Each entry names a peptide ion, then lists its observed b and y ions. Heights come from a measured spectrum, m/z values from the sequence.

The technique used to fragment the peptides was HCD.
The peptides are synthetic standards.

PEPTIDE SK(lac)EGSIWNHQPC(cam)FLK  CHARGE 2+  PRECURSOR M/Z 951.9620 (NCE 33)
147.113	45	y1
260.197	26	y2
288.155	100	b2
407.265	24	y3
417.198	57	b3
474.219	12	b4
561.251	14	b5
1111.517	28	b9
1239.575	42	b10
1486.726	10	y12

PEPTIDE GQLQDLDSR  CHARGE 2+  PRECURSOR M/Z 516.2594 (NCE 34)
175.119	21	y1
186.087	90	b2
262.151	92	y2
299.171	11	b3
303.148	1	y5²⁺
367.177	2	y6²⁺
377.178	16	y3
423.719	1	y7²⁺
490.262	33	y4
605.289	100	y5
733.348	72	y6
846.432	85	y7

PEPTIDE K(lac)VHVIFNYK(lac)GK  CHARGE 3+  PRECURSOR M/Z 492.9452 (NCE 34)
147.113	4	y1
204.134	22	y2
268.663	3	b4²⁺
284.160	4	y4²⁺
300.192	4	b2
404.250	43	y3
437.251	100	b3
536.319	72	b4
567.314	32	y4
649.403	39	b5
681.357	27	y5
796.472	9	b6
828.425	16	y6
910.515	4	b7

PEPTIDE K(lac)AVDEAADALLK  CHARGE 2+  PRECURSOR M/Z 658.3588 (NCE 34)
147.113	37	y1
260.197	25	y2
272.160	89	b2
371.229	69	b3
373.281	15	y3
444.318	28	y4
486.256	13	b4
559.345	16	y5
630.382	19	y6
701.419	28	y7
830.462	35	y8
872.400	7	b8
943.437	5	b9
945.489	86	y9
1044.557	100	y10
1115.594	36	y11

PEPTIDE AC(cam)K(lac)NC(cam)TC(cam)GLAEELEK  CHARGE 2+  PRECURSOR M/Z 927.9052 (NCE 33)
147.113	37	y1
276.155	51	y2
389.239	38	y3
518.282	42	y4
647.325	46	y5
718.362	100	y6
831.446	21	y7
888.467	66	y8
1423.619	61	y12

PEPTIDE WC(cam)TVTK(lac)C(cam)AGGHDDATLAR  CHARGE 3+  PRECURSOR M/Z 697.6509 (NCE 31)
175.119	100	y1
246.156	20	y2
347.117	3	b2
359.240	13	y3
424.702	1	b6²⁺
449.723	3	y8²⁺
460.288	2	y4
506.744	22	y10²⁺
531.325	24	y5
542.263	17	y11²⁺
646.352	11	y6
761.379	25	y7
848.397	3	b6
872.918	2	y16²⁺
898.438	24	y8
955.459	8	y9
1012.481	37	y10
1083.518	48	y11
1443.665	6	y13
1544.712	2	y14

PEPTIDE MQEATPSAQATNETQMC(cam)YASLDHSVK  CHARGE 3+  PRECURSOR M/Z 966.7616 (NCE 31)
147.113	28	y1
260.106	100	b2
333.213	11	y3
389.149	49	b3
428.730	7	y8²⁺
460.186	15	b4
470.272	14	y4
510.261	11	y9²⁺
561.234	24	b5
585.299	13	y5
590.277	20	y10²⁺
698.383	18	y6
770.350	6	y13²⁺
785.415	21	y7
856.452	26	y8
1019.516	14	y9
1041.965	10	y18²⁺
1120.999	3	y20²⁺
1169.526	54	y21²⁺
1179.546	5	y10
1220.049	7	y22²⁺
1310.587	11	y11
1320.089	17	y24²⁺
1359.584	2	b13
1438.645	2	y12
1539.693	18	y13
1668.736	13	y14

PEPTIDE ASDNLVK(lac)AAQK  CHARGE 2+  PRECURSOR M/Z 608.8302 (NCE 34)
147.113	11	y1
159.076	13	b2
274.103	6	b3
275.171	11	y2
309.184	1	y5²⁺
346.208	24	y3
358.719	2	y6²⁺
388.146	14	b4
415.261	1	y7²⁺
417.246	42	y4
501.230	17	b5
600.299	2	b6
617.362	89	y5
716.430	100	y6
800.415	1	b7
829.514	21	y7
871.452	1	b8
943.557	13	y8
1058.584	12	y9
1070.548	1	b10
1145.616	2	y10

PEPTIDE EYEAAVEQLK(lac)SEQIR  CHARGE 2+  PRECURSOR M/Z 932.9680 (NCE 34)
175.119	55	y1
288.203	10	y2
293.113	24	b2
416.262	17	y3
422.156	16	b3
493.193	8	b4
545.304	10	y4
564.230	13	b5
632.336	45	y5
663.298	4	b6
792.341	3	b7
832.452	47	y6
945.536	33	y7
1073.595	41	y8
1202.638	100	y9
1301.706	57	y10
1372.743	37	y11
1443.780	19	y12
1572.823	8	y13
1690.817	7	b14

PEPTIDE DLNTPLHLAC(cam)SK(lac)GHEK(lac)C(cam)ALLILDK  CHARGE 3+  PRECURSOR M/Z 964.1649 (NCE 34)
147.113	82	y1
229.118	60	b2
262.140	100	y2
343.161	54	b3
375.224	87	y3
444.209	25	b4
488.308	55	y4
785.513	16	y7
791.405	21	b7
904.489	14	b8
1479.726	12	b13

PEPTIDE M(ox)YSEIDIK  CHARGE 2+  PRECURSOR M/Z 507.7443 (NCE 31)
147.113	76	y1
260.197	100	y2
311.106	20	b2
375.224	19	y3
398.138	11	b3
527.181	4	b4
617.350	12	y5
704.383	42	y6
755.292	5	b6
867.446	16	y7
868.376	1	b7

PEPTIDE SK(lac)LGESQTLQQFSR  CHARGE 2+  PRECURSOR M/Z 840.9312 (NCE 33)
175.119	15	y1
262.151	12	y2
288.155	100	b2
401.239	27	b3
409.219	16	y3
458.261	4	b4
537.278	22	y4
587.304	4	b5
665.337	28	y5
778.421	22	y6
802.394	1	b7
879.468	31	y7
1007.527	25	y8
1094.559	57	y9
1223.601	16	y10
1280.623	98	y11
1393.707	70	y12

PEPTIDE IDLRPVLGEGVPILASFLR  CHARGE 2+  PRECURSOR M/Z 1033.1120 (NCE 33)
175.119	22	y1
229.118	6	b2
498.303	6	b4
916.561	7	y8
919.057	100	y17²⁺
1050.594	4	b10
1072.651	8	y10
1149.663	7	b11
1258.715	5	y12
1371.799	5	y13
1567.921	14	y15